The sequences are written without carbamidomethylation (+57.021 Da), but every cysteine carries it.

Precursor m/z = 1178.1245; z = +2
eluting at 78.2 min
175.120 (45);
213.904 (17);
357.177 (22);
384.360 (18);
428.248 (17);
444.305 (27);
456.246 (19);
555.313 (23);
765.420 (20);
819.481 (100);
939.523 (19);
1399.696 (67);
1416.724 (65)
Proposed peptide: IENVVIDGVPAGGEADFVELRR
Chance of being right: 0.90
Error: +4.8 ppm
Bond coverage: 7 of 21
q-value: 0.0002
From protein: Serine--tRNA ligase (serS, A0AAD3X2E1)
Precursor neutral mass: 2354.234 Da
Residues whose order the peaks leave open: I1-N3, I6-V9, P10-D16, F17-E19, L20-R21
Ion assignments: y1 at 175.120; b3 at 357.177; a4 at 428.248; y3 at 444.305; b4 at 456.246; b5 at 555.313; b7-H2O at 765.420; y6 at 819.481; b9 at 939.523; y13-NH3 at 1399.696; y13 at 1416.724

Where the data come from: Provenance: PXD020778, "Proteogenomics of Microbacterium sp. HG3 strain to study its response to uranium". Sample origin: Microbacterium sp. Conditions of this sample: strain: HG3. Digestion enzyme: trypsin. Spectra were acquired on Q Exactive HF.